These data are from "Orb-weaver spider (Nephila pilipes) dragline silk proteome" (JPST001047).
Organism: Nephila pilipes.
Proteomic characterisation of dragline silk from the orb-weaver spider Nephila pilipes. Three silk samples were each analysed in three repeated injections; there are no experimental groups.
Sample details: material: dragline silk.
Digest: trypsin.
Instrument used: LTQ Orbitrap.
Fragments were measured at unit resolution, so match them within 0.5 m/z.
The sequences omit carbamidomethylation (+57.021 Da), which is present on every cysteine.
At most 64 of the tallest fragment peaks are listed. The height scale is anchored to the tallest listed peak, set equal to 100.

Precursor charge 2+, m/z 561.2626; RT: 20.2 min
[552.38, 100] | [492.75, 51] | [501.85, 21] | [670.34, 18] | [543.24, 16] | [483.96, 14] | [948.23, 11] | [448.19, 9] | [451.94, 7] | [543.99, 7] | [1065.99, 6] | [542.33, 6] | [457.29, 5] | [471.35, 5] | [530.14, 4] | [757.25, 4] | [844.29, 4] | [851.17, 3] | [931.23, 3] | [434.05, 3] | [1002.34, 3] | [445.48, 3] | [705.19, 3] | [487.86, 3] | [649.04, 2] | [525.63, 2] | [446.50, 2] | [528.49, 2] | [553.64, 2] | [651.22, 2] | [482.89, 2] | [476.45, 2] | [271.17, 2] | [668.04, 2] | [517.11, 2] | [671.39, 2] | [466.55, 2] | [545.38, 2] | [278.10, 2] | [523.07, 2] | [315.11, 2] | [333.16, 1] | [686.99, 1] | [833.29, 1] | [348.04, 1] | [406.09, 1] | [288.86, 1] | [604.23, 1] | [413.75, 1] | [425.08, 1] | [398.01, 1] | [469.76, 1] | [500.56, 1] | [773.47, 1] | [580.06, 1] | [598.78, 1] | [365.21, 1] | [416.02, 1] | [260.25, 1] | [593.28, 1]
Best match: NRAEAGASSSAT
Confidence: confident, 99%
Elemental formula: C42H72N16O20
Precursor mass error: -0.2 ppm
Bonds covered: 8 of 11
Protein: Uncharacterized protein (NPIL_72661, A0A8X6MMH5)
Position in protein: 517-528
Specificity: one end was not made by the enzyme
Residues whose order the peaks leave open: N1-R2, A3-E4, G6-A7
Fragment matches: 434.05 -> y5-H2O; 451.94 -> y5; 471.35 -> b4; 492.75 -> b11-H2O^2+; 501.85 -> b11^2+; 542.33 -> b5; 552.38 -> precursor-H2O^2+; 651.22 -> y8; 670.34 -> b7; 671.39 -> b7 13C; 757.25 -> b8; 844.29 -> b9; 851.17 -> y10; 931.23 -> b10; 1002.34 -> b11